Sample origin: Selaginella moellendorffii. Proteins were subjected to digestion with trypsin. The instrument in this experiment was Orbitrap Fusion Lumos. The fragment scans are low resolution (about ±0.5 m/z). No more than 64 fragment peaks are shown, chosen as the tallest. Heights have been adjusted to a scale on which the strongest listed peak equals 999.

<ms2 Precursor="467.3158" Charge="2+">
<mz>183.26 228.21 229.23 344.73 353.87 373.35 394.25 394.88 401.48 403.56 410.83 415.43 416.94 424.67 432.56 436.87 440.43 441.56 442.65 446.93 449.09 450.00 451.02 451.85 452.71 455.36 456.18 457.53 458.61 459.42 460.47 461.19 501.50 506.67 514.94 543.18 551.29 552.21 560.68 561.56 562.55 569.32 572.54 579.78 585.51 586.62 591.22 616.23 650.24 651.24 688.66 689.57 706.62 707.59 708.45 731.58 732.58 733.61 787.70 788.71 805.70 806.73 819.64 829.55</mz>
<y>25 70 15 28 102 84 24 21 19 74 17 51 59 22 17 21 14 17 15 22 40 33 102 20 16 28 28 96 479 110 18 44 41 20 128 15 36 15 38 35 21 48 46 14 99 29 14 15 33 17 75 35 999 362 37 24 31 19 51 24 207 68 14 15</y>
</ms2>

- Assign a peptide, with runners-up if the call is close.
  KVPVLIHK
Estimated probability: 95%

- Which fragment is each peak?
  228.21 -> b2, 353.87 -> y6^2, 458.61 -> parent-H2O^2, 706.62 -> y6, 707.59 -> y6 isotope, 787.70 -> b7, 805.70 -> y7, 806.73 -> y7 isotope

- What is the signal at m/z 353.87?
  The m/z 353.87 peak is y6^2, meaning the last 6 residues (PVLIHK), charge 2+.